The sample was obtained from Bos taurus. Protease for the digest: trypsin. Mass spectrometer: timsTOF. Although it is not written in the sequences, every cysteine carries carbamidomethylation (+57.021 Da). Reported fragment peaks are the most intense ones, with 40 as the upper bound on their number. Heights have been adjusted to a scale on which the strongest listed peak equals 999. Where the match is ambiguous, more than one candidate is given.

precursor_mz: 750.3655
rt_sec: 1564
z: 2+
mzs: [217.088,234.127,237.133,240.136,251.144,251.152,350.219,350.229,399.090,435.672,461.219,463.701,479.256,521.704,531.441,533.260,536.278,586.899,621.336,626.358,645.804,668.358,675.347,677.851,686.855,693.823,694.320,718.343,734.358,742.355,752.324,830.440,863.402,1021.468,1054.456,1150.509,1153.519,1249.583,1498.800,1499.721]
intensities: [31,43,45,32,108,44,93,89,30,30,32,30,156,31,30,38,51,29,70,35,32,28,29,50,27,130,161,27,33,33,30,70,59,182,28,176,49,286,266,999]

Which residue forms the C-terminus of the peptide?
Arginine [R].

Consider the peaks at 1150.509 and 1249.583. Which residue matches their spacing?
The spacing of 99.074 matches valine (V), whose residue mass is 99.068.

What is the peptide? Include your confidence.
LHVEGTECLQASR (98%)

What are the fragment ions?
- b2, 251.152
- b3, 350.219
- b8++, 463.701
- b4, 479.256
- b5, 536.278
- y12++, 693.823
- y12++ isotope, 694.320
- y6, 734.358
- y7, 863.402
- y9, 1021.468
- y10, 1150.509
- y11, 1249.583
- p, 1499.721

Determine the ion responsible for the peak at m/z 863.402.
That's y7 at m/z 863.402, in other words the last 7 residues (ECLQASR), charge 1+.

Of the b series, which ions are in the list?
b2, b3, b4, b5 and b8.

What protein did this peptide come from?
Acylglycerol kinase, mitochondrial (AGK, A6QR07), residues 356 to 368.

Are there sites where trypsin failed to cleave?
No.